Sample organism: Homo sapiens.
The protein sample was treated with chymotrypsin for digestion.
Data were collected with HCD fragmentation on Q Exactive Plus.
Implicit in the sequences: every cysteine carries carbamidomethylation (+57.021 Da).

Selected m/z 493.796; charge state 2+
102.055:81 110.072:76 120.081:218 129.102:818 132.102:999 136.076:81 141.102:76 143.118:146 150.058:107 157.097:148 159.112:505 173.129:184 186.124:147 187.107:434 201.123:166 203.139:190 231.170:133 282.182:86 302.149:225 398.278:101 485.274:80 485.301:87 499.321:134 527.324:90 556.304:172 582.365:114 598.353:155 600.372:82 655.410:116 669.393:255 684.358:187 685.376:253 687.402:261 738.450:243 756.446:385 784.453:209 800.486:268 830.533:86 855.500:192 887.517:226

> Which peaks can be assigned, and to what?
y1 = 132.102, y2 = 203.139, y7 = 687.402, y8 = 800.486, y9 = 887.517, b2 = 187.107, b8 = 784.453, y7-H2O = 669.393, b3-H2O = 282.182, a2 = 159.112, internal SL-CO = 173.129, internal GK = 186.124, internal SL = 201.123, internal LGKV = 398.278, imm(E) = 102.055

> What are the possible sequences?
VSLGKVEAAL
Confidence: 99%
Other possibilities: none in contention

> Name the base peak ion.
For m/z 132.102, the assignment is y1: the last residue (L), charge 1+.

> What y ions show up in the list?
y1, y2, y7, y8 and y9.